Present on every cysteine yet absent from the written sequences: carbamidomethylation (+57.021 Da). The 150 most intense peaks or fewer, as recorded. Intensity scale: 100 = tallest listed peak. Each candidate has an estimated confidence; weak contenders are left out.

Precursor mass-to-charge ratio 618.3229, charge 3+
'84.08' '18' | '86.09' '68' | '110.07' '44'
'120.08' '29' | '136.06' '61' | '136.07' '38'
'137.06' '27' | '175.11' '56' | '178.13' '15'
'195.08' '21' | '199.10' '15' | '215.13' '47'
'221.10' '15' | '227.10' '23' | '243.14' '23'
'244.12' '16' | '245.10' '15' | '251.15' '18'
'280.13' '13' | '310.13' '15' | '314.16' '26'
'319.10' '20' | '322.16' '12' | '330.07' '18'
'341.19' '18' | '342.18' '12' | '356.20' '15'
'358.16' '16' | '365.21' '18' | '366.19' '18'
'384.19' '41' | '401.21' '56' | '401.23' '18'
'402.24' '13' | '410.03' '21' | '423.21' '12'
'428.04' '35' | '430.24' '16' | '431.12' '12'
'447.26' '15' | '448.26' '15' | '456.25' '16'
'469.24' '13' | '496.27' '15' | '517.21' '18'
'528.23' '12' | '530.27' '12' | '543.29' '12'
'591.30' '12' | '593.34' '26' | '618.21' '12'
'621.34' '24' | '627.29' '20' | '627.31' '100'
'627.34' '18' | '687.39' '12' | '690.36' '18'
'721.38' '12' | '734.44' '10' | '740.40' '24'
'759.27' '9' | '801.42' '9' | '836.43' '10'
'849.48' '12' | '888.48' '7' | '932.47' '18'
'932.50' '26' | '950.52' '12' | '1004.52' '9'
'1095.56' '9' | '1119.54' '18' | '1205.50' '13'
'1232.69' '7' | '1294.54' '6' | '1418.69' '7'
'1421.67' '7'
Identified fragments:
mz,ion
110.07,imm. H
136.07,imm. Y
215.13,a2
243.14,b2
314.16,y5++
384.19,y3-NH3
401.21,y3
530.27,y4
593.34,a6
621.34,b6
627.31,y5
740.40,y6
932.50,b9-H2O
950.52,b9
1004.52,y8
1095.56,b10-H2O
1119.54,y9
Proposed sequence: IELAGHLDTYIPEPER (99%)
Mods: none
Elemental formula: C83H129N21O27
Share of listed intensity explained: 34%
Bond coverage: 9 of 15
From protein: Elongation factor Tu (tufA, A6TEX7)
Residues: 190-205
Observed mass: 1851.947 Da
Order not fixed by the main ion series: I1-E2, L3-H6, P14-R16

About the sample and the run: Source organism: Klebsiella pneumoniae. The enzyme used for digestion was trypsin. Mass spectrometer used: TripleTOF 5600.